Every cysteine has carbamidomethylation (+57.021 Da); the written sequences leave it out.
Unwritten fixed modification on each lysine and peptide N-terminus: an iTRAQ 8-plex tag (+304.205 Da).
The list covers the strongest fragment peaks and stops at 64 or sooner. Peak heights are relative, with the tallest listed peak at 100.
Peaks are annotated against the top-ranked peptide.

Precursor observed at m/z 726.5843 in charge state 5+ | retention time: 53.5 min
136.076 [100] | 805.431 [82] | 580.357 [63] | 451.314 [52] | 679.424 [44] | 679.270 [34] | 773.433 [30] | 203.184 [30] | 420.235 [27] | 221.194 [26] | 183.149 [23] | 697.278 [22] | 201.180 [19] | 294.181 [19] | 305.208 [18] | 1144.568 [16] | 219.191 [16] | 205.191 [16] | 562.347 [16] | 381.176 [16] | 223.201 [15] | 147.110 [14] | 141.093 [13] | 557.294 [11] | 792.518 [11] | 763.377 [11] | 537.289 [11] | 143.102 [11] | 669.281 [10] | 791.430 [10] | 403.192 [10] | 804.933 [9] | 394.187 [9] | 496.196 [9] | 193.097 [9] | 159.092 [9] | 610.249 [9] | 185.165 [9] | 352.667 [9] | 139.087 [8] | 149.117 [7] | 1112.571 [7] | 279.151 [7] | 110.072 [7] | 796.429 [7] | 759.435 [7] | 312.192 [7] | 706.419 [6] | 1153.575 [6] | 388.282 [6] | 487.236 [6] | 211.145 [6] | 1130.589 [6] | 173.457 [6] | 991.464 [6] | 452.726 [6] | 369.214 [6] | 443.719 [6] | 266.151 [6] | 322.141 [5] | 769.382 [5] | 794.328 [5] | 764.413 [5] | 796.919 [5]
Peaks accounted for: imm(H) at 110.072, imm(Y) at 136.076, imm(W) at 159.092, internal-PI-CO at 183.149, internal-PI at 211.145, b2++ at 279.151, internal-PIT-H2O at 294.181, intact tag at 305.208, internal-PIT at 312.192, b3++ at 352.667, internal-PPAD at 381.176, b4-H2O++ at 394.187, b4++ at 403.192, b1 at 420.235, b5-H2O++ at 443.719, y1 at 451.314, b5++ at 452.726, b6-H2O++ at 487.236, b8+++ at 537.289, b2 at 557.294, y2-H2O at 562.347, y2 at 580.357, y3 at 679.424, internal-SWK at 706.419, b16+++ at 769.382, y4 at 792.518, b8-H2O++ at 796.429, b8-NH3++ at 796.919, b8++ at 805.431, b6 at 991.464, b16-H2O++ at 1144.568, b16++ at 1153.575
Best hit: DHM[Oxidation]TVSWKPPADDGGSPITGYLVEK - 0.99
Modifications: oxidation on M3
Chemical formula: C141[13C]21H254N39[15N]3O49S
Calculated monoisotopic mass: 3627.9011 Da
Error: -4.4 ppm
Intensity explained: 61%
Bond coverage: 12 of 24
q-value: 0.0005
Order taken from the database: W7-K8, P9-S16, P17-Y21

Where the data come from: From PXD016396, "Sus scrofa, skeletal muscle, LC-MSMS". Species sampled: Sus scrofa domesticus. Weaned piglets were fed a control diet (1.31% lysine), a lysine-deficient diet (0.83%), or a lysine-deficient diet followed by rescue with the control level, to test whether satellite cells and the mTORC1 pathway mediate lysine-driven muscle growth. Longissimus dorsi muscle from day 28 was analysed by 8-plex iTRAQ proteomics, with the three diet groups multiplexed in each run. Sample details: run type: fraction series; strain: Duroc x Landrace x Large White crossbred; material: longissimus dorsi skeletal muscle; multiplexed diets: control (1.31% lysine), lysine deficiency (0.83% lysine), lysine rescue, pooled reference; fraction: 14. The sample was digested using trypsin. Mass spectrometer: Orbitrap Fusion. Fragmentation method: HCD.